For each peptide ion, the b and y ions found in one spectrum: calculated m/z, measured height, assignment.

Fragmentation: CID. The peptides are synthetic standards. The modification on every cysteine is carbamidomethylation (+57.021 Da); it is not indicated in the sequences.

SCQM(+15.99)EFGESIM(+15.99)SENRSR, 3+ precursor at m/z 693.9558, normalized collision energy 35
248.070 (9%) "b2"
262.151 (1%) "y2"
266.651 (1%) "y4++"
331.172 (1%) "y5++"
374.688 (2%) "y6++"
376.129 (3%) "b3"
418.252 (1%) "y3"
448.206 (2%) "y7++"
504.748 (2%) "y8++"
523.164 (4%) "b4"
532.295 (1%) "y4"
548.264 (11%) "y9++"
612.786 (5%) "y10++"
641.296 (36%) "y11++"
652.207 (7%) "b5"
661.338 (24%) "y5"
714.830 (26%) "y12++"
748.370 (1%) "y6"
779.352 (30%) "y13++"
799.275 (4%) "b6"
852.869 (49%) "y14++"
856.296 (1%) "b7"
895.405 (1%) "y7"
916.899 (100%) "y15++"
953.374 (2%) "b16++"
985.339 (1%) "b8"
996.914 (1%) "y16++"
1008.489 (1%) "y8"
1072.371 (1%) "b9"
1095.521 (2%) "y9"
1185.455 (1%) "b10"
1548.565 (1%) "b13"

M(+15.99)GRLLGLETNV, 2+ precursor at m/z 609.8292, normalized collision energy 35
205.064 (1%) "b2"
232.129 (14%) "y2"
294.170 (1%) "b5++"
322.681 (1%) "b6++"
333.177 (23%) "y3"
361.165 (4%) "b3"
379.223 (1%) "b7++"
443.744 (26%) "b8++"
462.219 (42%) "y4"
474.249 (11%) "b4"
494.268 (18%) "b9++"
551.290 (68%) "b10++"
575.304 (12%) "y5"
587.333 (84%) "b5"
632.325 (23%) "y6"
644.355 (7%) "b6"
745.409 (10%) "y7"
757.439 (100%) "b7"
858.493 (5%) "y8"
886.482 (58%) "b8"
987.529 (37%) "b9"
1014.594 (2%) "y9"
1071.616 (1%) "y10"
1101.572 (1%) "b10"

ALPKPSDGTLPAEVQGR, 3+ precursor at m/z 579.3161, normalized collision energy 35
175.119 (1%) "y1"
185.128 (2%) "b2"
230.137 (1%) "y4++"
232.140 (4%) "y2"
254.168 (1%) "b5++"
282.181 (1%) "b3"
330.177 (1%) "y6++"
355.198 (1%) "b7++"
360.199 (4%) "y3"
378.704 (100%) "y7++"
383.708 (1%) "b8++"
410.276 (1%) "b4"
434.232 (4%) "b9++"
435.246 (9%) "y8++"
459.267 (7%) "y4"
485.769 (1%) "y9++"
490.774 (40%) "b10++"
507.329 (1%) "b5"
514.280 (2%) "y10++"
539.301 (4%) "b11++"
574.819 (1%) "b12++"
588.310 (10%) "y5"
594.361 (1%) "b6"
615.310 (1%) "y12++"
639.340 (5%) "b13++"
659.347 (8%) "y6"
663.836 (1%) "y13++"
688.875 (8%) "b14++"
709.388 (1%) "b7"
727.884 (1%) "y14++"
752.904 (8%) "b15++"
756.400 (92%) "y7"
766.409 (1%) "b8"
776.410 (19%) "y15++"
781.415 (3%) "b16++"
867.457 (17%) "b9"
869.484 (1%) "y8"
970.532 (1%) "y9"
980.541 (43%) "b10"
1027.553 (1%) "y10"
1077.594 (1%) "b11"
1148.631 (1%) "b12"
1277.674 (1%) "b13"

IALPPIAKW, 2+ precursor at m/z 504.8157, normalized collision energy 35
185.128 (21%) "b2"
205.097 (2%) "y1"
259.160 (1%) "y4++"
298.213 (27%) "b3"
307.687 (1%) "y5++"
333.192 (4%) "y2"
356.213 (21%) "y6++"
395.265 (2%) "b4"
402.771 (1%) "b8++"
404.229 (2%) "y3"
412.755 (41%) "y7++"
448.274 (1%) "y8++"
492.318 (1%) "b5"
517.313 (1%) "y4"
605.402 (2%) "b6"
614.366 (6%) "y5"
676.439 (4%) "b7"
711.419 (100%) "y6"
804.534 (5%) "b8"
824.503 (18%) "y7"
895.540 (2%) "y8"